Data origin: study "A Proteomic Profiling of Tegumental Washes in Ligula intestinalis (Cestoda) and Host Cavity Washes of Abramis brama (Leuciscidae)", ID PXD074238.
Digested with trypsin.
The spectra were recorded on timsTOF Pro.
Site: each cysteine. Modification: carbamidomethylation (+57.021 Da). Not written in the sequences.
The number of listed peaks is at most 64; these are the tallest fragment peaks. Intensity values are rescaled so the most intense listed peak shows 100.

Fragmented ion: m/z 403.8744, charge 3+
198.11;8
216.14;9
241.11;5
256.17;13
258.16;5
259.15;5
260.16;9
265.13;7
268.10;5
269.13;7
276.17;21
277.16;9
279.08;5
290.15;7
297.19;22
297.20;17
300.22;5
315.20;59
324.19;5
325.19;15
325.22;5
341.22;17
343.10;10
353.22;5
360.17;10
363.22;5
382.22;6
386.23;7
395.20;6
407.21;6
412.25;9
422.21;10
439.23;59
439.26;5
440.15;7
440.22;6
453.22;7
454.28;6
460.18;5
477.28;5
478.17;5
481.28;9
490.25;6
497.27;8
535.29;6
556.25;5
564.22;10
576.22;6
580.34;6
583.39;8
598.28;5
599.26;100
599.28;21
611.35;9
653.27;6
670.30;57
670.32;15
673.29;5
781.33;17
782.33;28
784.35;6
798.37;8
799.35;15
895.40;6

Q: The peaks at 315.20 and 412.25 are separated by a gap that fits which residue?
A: That is a gap of 97.05, so it matches proline (P) (residue mass 97.05).

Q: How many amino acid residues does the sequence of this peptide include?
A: Residue count: 10.

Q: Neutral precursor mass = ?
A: The calculation (m/z − 1.00728) × 3 returns 1208.601 Da.

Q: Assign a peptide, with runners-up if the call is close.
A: SKVPQACYTR 99%

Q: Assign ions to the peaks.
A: {"258.16": "y2-H2O+", "276.17": "y2+", "297.19": "b3-H2O+", "315.20": "b3+", "325.19": "internal VPQ", "325.22": "internal KVP", "412.25": "b4+", "422.21": "y3-NH3+", "439.23": "y3+", "599.26": "y4+", "611.35": "b6+", "653.27": "y5-NH3+", "670.30": "y5+", "781.33": "y6-NH3+", "798.37": "y6+", "895.40": "y7+"}

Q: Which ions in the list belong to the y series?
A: y2, y3, y4, y5, y6 and y7.

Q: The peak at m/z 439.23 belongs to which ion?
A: That peak, m/z 439.23, is y3+: the last 3 residues (YTR), charge 1+.